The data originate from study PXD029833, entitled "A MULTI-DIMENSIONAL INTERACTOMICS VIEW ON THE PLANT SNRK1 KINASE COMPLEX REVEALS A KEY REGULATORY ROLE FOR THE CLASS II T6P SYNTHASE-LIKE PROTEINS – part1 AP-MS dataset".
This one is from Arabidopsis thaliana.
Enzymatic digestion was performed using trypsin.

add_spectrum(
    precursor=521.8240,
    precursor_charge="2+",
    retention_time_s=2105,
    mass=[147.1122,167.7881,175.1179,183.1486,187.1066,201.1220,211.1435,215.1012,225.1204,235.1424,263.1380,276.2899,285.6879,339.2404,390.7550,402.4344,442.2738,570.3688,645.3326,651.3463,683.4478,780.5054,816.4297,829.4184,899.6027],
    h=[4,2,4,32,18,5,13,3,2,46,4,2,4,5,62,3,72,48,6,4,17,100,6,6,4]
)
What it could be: {"YVPIKPIGR": "99%"}
PTMs: none | Chemical formula: C50H83N13O11 | Monoisotopic mass: 1041.6335 Da | Backbone bonds with an ion: 5 of 8 | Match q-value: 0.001 | Observed mass: 1041.633 Da
Fragment assignments: y1 175.1179, int(PI-CO) 183.1486, int(PI) 211.1435, a2 235.1424, b2 263.1380, y5²⁺ 285.6879, y7²⁺ 390.7550, y4 442.2738, y5 570.3688, y6 683.4478, y7 780.5054